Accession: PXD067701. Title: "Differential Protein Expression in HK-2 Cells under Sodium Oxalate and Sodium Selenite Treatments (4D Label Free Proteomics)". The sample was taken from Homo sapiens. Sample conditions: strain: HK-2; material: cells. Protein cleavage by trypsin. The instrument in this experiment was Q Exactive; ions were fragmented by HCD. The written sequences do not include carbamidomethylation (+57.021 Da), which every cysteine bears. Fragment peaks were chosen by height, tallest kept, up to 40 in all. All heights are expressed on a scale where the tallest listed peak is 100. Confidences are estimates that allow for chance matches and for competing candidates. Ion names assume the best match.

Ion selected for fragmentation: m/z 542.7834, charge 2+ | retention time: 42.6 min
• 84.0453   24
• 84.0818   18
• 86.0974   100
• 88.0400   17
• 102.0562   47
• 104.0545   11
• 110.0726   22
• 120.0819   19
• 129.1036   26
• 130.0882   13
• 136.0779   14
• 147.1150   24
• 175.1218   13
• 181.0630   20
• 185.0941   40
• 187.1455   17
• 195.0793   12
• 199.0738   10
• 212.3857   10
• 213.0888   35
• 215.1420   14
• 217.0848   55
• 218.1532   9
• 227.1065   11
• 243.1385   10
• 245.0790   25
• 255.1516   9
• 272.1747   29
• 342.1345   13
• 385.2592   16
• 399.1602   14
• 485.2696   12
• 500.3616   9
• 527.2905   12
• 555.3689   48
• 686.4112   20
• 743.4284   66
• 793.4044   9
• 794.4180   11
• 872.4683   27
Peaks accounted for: 175.1218 -> y1 +R | 272.1747 -> y2 +P | 385.2592 -> y3 +I | 555.3689 -> y5 +GI | 686.4112 -> y6 +M | 743.4284 -> y7 +G | 872.4683 -> y8 +E | 485.2696 -> y9 2+ +P | 213.0888 -> b2 +DP | 342.1345 -> b3 +E | 399.1602 -> b4 +G | 255.1516 -> y2-NH3 | 195.0793 -> b2-H2O | 88.0400 -> a1 | 185.0941 -> a2 | 227.1065 -> int(PE) | 84.0453 -> imm(E-H2O) | 86.0974 -> imm(L/I) | 102.0562 -> imm(E) | 104.0545 -> imm(M)
What it could be:
* DPEGMGIIPR [very high]
Modified residues: none | Chemical formula: C46H77N13O15S | Precursor error: +12.9 ppm | Backbone bonds with an ion: 8 of 9 | From protein: Kinesin-1 heavy chain (KIF5B, P33176) | Residues: 101-110 | Organism: Homo sapiens | Stretches of unproven order: G6-I7